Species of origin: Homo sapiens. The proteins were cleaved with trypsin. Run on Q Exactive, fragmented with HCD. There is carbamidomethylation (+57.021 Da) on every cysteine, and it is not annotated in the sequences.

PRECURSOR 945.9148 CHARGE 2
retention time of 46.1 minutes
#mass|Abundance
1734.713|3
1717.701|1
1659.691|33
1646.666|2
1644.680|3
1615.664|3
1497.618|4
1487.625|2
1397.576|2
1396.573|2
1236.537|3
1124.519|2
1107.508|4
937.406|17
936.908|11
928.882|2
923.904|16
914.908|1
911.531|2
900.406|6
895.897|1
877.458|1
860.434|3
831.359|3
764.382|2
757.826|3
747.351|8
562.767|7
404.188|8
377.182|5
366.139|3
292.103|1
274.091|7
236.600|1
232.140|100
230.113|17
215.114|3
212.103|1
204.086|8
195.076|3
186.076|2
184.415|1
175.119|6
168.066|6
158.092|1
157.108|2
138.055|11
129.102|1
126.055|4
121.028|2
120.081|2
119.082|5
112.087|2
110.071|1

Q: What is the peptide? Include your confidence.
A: TQFTCECSIGFRGDGR
Certainty: 0.99

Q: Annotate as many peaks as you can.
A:
ion	m/z
y1	175.119
y2	232.140
y4	404.188
y7	764.382
y8	877.458
y10	1124.519
y10^2	562.767
y13^2	757.826
y14^2	831.359
b2	230.113
b3	377.182
b12	1487.625
b14	1659.691
y1-H2O	157.108
y1-NH3	158.092
y2-NH3	215.114
y7-NH3	747.351
y8-NH3	860.434
y10-NH3	1107.508
y11-NH3	1236.537
y12-NH3	1396.573
y13-NH3	1497.618
y14-NH3	1644.680
b2-H2O	212.103
precursor-H2O^2	936.908
precursor-NH3^2	937.406
imm(R-NH3)	112.087
imm(F)	120.081
y12-NH3 iso1	1397.576